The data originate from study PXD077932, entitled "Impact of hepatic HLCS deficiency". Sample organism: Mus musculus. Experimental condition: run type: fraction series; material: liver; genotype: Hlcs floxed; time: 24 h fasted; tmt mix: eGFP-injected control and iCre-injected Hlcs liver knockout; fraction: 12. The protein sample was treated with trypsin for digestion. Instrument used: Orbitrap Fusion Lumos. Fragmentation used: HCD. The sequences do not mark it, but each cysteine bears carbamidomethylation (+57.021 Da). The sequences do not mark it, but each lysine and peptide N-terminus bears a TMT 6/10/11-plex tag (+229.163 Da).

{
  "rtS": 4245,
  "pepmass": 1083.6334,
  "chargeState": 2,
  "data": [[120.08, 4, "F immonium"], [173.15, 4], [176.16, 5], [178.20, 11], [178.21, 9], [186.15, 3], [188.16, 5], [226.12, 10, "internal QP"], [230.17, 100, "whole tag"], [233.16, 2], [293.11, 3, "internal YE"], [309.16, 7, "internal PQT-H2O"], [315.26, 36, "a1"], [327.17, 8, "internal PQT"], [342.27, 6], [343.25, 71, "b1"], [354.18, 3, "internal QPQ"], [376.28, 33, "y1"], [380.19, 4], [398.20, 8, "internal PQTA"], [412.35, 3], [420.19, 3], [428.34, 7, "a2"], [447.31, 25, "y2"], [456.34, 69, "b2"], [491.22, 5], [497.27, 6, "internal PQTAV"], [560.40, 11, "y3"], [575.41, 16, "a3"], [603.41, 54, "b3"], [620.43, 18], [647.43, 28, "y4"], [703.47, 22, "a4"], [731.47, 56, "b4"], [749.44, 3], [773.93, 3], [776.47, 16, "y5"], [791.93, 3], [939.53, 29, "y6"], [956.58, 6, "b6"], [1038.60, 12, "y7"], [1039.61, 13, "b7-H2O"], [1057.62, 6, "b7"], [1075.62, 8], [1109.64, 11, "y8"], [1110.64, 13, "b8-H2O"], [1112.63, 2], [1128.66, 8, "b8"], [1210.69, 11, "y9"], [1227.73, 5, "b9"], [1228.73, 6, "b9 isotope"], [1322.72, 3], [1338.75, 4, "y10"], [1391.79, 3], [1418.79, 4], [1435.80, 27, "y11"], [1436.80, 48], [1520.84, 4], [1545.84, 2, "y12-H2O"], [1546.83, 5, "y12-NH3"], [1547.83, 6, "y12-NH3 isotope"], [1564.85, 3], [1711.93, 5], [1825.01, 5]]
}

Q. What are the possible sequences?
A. {"ILFQPQTAVYESLAK": 0.99}